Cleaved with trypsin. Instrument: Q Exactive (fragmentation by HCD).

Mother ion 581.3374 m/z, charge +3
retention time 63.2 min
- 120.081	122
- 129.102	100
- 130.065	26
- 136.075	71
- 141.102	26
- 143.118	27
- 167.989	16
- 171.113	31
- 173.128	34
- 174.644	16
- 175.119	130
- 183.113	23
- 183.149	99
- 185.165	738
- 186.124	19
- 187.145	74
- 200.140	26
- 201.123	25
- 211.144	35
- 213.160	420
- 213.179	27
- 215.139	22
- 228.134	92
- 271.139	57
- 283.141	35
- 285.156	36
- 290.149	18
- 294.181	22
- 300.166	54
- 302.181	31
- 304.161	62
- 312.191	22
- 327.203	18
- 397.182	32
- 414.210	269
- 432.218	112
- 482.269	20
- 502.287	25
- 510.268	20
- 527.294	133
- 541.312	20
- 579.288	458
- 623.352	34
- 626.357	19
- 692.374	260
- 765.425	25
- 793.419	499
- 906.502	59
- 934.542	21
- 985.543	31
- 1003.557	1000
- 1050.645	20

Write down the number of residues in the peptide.
Peptide length = 14 residues.

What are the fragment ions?
imm. F (120.081), y1 (175.119), internal PI-CO (183.149), a2 (185.165), internal IT-CO (187.145), internal IN-CO (200.140), internal PI (211.144), b2 (213.160), internal IT (215.139), internal IN (228.134), internal ING (285.156), y4 2+ (290.149), internal PIT-H2O (294.181), internal GK[+114.0429] (300.166), y2 (304.161), internal PIT (312.191), internal VIN (327.203), y3-H2O (414.210), y3 (432.218), y8 2+ (502.287), internal INGK[+114.0429] (527.294), y4 (579.288), y9 2+ (623.352), y5 (692.374), y12 2+ (765.425), y6 (793.419), y7 (906.502), y8-H2O (985.543), y8 (1003.557)

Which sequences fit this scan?
1. LVINGK[+114.0429]PITIFQER	confident

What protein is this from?
Glyceraldehyde-3-phosphate dehydrogenase (Gapdh, P16858), residues 65 to 78 (not unique: other genes encoding it, 2).

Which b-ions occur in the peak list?
b2.

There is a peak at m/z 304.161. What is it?
It is y2 at m/z 304.161: the last 2 residues (ER), charge 1+.